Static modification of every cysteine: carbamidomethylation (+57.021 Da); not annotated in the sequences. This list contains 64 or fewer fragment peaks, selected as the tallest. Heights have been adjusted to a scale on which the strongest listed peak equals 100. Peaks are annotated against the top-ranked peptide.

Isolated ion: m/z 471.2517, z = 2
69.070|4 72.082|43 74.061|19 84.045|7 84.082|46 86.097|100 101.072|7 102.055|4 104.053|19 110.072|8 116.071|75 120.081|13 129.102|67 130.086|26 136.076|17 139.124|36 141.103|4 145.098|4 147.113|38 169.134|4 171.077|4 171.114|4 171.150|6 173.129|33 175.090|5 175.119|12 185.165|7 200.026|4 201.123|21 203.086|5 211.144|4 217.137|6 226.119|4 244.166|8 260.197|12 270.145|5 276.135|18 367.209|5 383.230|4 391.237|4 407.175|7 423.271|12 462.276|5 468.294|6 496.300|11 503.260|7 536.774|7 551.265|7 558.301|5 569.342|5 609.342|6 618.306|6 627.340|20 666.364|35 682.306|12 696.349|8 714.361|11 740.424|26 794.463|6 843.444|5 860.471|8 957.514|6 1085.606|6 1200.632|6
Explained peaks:
86.097,L/I immonium
129.102,y1-H2O
84.082,K-NH3 immonium
147.113,y1
666.364,y6
130.086,y1-NH3
104.053,M immonium
276.135,b2
120.081,F immonium
260.197,y2
682.306,b6
551.265,b5
407.175,int(GFAM)
794.463,y7
618.306,b6-CH4SO
609.342,y5
462.276,y4
391.237,y3
Suggested sequence: M[+15.9949]KGFAMIK 99%
Mods: oxidation on M1 | Chemical formula: C42H72N10O10S2 | Calculated mass: 940.4874 Da | Error: +1.5 ppm | Matched intensity: 45% | Cleavages seen: 7 of 7 | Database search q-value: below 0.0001 | Stretches of unproven order: none

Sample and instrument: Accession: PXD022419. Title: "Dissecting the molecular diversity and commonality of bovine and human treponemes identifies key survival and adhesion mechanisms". Sample details: organism: Treponema phagedenis; material: cell pellet. Enzyme used for proteolysis: trypsin. The instrument used was Q Exactive.